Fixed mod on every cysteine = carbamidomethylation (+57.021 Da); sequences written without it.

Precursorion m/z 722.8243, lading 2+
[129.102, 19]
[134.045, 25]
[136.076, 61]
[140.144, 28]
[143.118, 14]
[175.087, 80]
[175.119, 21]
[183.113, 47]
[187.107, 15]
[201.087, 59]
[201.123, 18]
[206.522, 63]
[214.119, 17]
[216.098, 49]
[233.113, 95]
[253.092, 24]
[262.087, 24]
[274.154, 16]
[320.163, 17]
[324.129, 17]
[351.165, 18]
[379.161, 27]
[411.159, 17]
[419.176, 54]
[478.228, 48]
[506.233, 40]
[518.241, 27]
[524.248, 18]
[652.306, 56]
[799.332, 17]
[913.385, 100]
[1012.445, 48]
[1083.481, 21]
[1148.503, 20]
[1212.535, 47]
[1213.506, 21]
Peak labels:
- y1 +D, 134.045
- y2 +V, 233.113
- b2 +DH, 253.092
- b3 +A, 324.129
- b4 +S, 411.159
- b5 +I, 524.248
- b6 +Q, 652.306
- b7 +M[Oxidation], 799.332
- b8 +N, 913.385
- b9 +V, 1012.445
- b10 +A, 1083.481
- b11 +E, 1212.535
- b5-H2O, 506.233
- internal SI-H2O, 183.113
- internal AE, 201.087
- internal SI, 201.123
- internal NV, 214.119
- internal M[Oxidation]N, 262.087
Match: DHASIQM[Oxidation]NVAEVD (0.99)
Theoretical neutral mass: 1443.6300 Da
Mass error: +2.8 ppm
Share of listed intensity explained: 53%
Cleavages seen: 11 of 12
Precursor neutral mass: 1443.634 Da
Order not fixed by the main ion series: D1-H2

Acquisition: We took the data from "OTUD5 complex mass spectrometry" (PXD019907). The sample comes from Homo sapiens. Experimental condition: strain: Hep3B; material: nuclear extract; genotype: stable Flag-OTUD5 overexpression; treatment: bait: Flag-OTUD5; medium: DMEM with 10% FBS; extract: anti-Flag M2 immunoprecipitation. Cleaved with trypsin. Acquired on Q Exactive HF with HCD.